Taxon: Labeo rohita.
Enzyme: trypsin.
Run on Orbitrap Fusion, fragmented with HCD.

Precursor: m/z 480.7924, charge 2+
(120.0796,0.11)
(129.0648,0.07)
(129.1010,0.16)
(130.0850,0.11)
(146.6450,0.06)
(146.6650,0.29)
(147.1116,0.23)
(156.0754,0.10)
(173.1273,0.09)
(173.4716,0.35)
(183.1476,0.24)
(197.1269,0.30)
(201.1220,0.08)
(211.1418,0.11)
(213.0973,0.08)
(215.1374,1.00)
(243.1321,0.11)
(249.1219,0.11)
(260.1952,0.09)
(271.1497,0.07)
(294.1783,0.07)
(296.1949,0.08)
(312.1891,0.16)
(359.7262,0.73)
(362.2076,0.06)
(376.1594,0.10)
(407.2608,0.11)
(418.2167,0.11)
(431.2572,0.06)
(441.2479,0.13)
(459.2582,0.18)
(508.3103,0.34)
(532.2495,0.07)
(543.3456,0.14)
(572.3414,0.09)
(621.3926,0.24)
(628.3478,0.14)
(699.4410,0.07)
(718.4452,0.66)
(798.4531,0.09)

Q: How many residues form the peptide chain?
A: Residues: 8.

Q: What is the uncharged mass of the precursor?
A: 959.570 Da, the result of (m/z minus 1.00728) times 2.

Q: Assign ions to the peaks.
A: 147.11 [y1]; 260.20 [y2]; 407.26 [y3]; 508.31 [y4]; 621.39 [y5]; 718.45 [y6]; 359.73 [y6^2]; 243.13 [b2]; 129.10 [y1-18]; 130.09 [y1-17]; 215.14 [a2]; 312.19 [a3]; 183.15 [int IP-28]; 211.14 [int IP]; 249.12 [int TF]; 362.21 [int LTF]; 459.26 [int PLTF]; 572.34 [int PLTFI]; 120.08 [imm F]

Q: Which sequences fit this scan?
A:
  EIPLTFIK	confident

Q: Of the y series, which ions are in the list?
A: y1, y2, y3, y4, y5 and y6.

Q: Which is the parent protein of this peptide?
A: Periostin (ROHU_026049, A0A498MIN9), residues 1482 to 1489; number of other genes with the same peptide: 1.

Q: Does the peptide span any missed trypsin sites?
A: None.